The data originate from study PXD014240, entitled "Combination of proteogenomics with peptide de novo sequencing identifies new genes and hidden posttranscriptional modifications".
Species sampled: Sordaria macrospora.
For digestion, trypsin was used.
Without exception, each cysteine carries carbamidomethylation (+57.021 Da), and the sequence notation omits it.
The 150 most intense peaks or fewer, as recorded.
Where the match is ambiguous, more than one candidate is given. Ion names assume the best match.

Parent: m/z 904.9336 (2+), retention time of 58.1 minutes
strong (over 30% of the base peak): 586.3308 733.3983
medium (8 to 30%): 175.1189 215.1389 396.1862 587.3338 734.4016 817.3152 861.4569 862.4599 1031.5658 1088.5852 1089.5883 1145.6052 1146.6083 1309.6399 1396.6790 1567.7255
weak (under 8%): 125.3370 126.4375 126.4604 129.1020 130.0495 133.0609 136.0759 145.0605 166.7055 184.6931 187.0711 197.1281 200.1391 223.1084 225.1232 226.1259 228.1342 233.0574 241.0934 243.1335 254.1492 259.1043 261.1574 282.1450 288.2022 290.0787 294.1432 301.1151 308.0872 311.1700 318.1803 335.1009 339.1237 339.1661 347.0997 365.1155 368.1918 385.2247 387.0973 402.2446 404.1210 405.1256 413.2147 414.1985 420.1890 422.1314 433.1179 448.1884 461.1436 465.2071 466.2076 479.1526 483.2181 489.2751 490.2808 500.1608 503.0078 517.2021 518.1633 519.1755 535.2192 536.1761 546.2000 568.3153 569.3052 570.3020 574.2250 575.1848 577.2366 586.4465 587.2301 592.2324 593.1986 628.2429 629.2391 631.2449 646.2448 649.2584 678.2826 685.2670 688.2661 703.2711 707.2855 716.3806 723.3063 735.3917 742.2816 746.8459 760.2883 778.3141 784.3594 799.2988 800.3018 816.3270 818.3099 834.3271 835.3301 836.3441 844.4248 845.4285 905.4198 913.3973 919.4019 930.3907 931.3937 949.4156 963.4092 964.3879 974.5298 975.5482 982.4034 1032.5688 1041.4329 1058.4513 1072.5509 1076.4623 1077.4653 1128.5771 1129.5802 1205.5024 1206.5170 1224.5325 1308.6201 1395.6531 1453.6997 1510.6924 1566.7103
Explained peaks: 175.12 is y1+; 288.20 is y2+; 402.24 is y3+; 489.28 is y4+; 586.33 is y5+; 733.40 is y6+; 861.46 is y7+; 974.53 is y8+; 1031.57 is y9+; 1088.59 is y10+; 1145.61 is y11+; 1308.62 is y12+; 1395.65 is y13+; 1566.71 is y16+; 243.13 is b2+; 414.20 is b5+; 778.31 is b9+; 1076.46 is b12+; 385.22 is y3-NH3+; 568.32 is y5-H2O+; 569.31 is y5-NH3+; 716.38 is y6-NH3+; 844.42 is y7-NH3+; 1128.58 is y11-NH3+; 746.85 is y15-NH3++; 225.12 is b2-H2O+; 282.15 is b3-H2O+; 339.17 is b4-H2O+; 396.19 is b5-H2O+; 483.22 is b6-H2O+; 646.24 is b7-H2O+; 703.27 is b8-H2O+; 760.29 is b9-H2O+; 817.32 is b10-H2O+; 930.39 is b11-H2O+; 1058.45 is b12-H2O+; 1206.52 is b13-NH3+; 215.14 is a2+; 145.06 is internal GS; 200.14 is internal NL-CO; 228.13 is internal NL; 259.10 is internal GGGS; 335.10 is internal M[Dioxidation]GGG; 226.13 is b2-H2O+ isotope; 490.28 is y4+ isotope; 587.33 is y5+ isotope; 734.40 is y6+ isotope; 845.43 is y7-NH3+ isotope; 862.46 is y7+ isotope; 931.39 is b11-H2O+ isotope; 1032.57 is y9+ isotope; 1077.47 is b12+ isotope; 1089.59 is y10+ isotope; 1129.58 is y11-NH3+ isotope; 1146.61 is y11+ isotope
First choice: ELGGGSM[Dioxidation]GGGLQFPSNLR, fairly confident, 90%
Intensity explained: 71%; Bond coverage: 14 of 17; Protein: Protein transport protein SEC24 (SMACR_03493, A0A8S8ZGI0); Organism: Sordaria macrospora; Order taken from the database: E1-L2